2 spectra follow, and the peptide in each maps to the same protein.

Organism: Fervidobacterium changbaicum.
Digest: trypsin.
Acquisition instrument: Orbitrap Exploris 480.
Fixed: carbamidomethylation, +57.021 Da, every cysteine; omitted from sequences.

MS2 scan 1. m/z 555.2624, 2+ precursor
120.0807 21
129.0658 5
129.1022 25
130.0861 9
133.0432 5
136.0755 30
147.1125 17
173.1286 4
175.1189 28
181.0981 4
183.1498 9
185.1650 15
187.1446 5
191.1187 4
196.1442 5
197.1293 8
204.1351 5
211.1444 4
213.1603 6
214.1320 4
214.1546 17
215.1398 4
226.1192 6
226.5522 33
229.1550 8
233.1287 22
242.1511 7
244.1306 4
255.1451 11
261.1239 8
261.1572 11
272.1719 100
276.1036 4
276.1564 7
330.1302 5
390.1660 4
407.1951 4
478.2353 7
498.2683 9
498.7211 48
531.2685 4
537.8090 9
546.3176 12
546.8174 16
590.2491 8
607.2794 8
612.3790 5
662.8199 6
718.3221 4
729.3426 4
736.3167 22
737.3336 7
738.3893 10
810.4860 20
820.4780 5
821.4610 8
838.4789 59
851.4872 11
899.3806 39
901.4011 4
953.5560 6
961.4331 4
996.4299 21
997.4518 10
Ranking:
1) IPYEEAMEK (99%)
Marked peaks: 147.11 = y(1)+ | 276.16 = y(2)+ | 407.20 = y(3)+ | 478.24 = y(4)+ | 607.28 = y(5)+ | 736.32 = y(6)+ | 899.38 = y(7)+ | 996.43 = y(8)+ | 498.72 = y(8)++ | 211.14 = b(2)+ | 129.10 = y(1)-H2O+ | 130.09 = y(1)-NH3+ | 390.17 = y(3)-NH3+ | 590.25 = y(5)-NH3+ | 183.15 = a(2)+ | 330.13 = int(EEA) | 136.08 = Imm-Y

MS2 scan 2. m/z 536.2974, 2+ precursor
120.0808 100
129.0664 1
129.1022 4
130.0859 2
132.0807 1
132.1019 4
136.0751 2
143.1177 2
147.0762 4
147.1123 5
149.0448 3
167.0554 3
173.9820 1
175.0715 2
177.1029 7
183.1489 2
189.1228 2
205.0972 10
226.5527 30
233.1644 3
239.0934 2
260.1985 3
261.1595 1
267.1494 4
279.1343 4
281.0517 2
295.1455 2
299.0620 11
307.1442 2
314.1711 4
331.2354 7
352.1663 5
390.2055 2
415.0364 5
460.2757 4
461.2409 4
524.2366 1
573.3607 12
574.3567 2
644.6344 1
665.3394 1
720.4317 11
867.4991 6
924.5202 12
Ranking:
1) FGFFLEALK (99%)
Marked peaks: 147.11 = y(1)+ | 260.20 = y(2)+ | 331.24 = y(3)+ | 460.28 = y(4)+ | 573.36 = y(5)+ | 720.43 = y(6)+ | 867.50 = y(7)+ | 924.52 = y(8)+ | 205.10 = b(2)+ | 352.17 = b(3)+ | 129.10 = y(1)-H2O+ | 130.09 = y(1)-NH3+ | 177.10 = a(2)+ | 233.16 = int(FL-CO) | 261.16 = int(FL) | 267.15 = int(FF-CO) | 295.15 = int(FF) | 314.17 = int(LEA) | 390.21 = int(FLE) | 461.24 = int(FLEA) | 120.08 = Imm-F

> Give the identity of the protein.
Aspartate--tRNA ligase (aspS, A0ABX5QSK6).

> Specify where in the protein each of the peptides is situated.
IPYEEAMEK (269-277), FGFFLEALK (503-511).

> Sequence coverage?
3%, that is 18 of 574 residues.